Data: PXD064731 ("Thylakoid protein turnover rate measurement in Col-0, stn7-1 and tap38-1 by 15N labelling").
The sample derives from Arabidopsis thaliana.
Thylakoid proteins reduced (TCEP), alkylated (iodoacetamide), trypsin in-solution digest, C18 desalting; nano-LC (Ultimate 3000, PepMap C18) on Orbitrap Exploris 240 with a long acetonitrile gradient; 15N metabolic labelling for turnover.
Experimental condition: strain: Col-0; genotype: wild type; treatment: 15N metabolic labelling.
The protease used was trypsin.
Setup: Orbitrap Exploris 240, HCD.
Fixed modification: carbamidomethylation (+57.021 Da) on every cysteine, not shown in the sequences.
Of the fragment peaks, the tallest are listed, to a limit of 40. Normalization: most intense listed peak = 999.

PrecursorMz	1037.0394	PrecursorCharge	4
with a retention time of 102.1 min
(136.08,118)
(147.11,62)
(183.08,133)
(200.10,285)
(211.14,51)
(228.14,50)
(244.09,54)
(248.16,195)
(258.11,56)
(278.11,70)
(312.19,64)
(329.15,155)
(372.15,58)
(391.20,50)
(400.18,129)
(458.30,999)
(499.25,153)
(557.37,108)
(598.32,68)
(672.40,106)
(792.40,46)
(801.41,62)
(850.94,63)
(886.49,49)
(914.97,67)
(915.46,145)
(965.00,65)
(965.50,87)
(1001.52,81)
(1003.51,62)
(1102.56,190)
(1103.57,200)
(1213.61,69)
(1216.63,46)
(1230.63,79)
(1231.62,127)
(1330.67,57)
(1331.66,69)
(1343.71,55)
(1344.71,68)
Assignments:
147.11 → y1
248.16 → y2
458.30 → y4
557.37 → y5
672.40 → y6
886.49 → y8
1001.52 → y9
1102.56 → y10
1230.63 → y11
1343.71 → y12
200.10 → b2
329.15 → b3
400.18 → b4
499.25 → b5
598.32 → b6
914.97 → b17++
1213.61 → y11-NH3
183.08 → b2-NH3
211.14 → int. PL
228.14 → int. NI
244.09 → int. NE
258.11 → int. QE
278.11 → int. YN
312.19 → int. PLT
391.20 → int. LYN
136.08 → immonium Y
915.46 → b17++ M+1
1103.57 → y10 M+1
1344.71 → y12 M+1
First choice: AQEAVVN[Deamidated]GRPFSETLVEVLYNINEQLQTDDVDVPLTK [25%] / AQEAVVNGRPFSETLVEVLYNINEQLQTDDVDVPLTK at M+1 [5%]